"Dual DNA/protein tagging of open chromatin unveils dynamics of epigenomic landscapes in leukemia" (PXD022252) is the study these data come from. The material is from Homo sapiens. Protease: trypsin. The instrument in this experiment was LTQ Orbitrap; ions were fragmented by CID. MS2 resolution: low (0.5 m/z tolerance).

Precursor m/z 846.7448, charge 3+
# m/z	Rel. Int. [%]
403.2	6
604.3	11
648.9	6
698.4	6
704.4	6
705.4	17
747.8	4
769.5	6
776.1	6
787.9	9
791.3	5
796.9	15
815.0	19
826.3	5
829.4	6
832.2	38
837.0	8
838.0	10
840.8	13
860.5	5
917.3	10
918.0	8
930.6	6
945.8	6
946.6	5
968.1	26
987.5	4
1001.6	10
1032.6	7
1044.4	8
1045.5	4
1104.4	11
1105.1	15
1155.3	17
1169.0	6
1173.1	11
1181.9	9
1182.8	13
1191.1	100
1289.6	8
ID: unidentified
Neutral mass: 2537.213 Da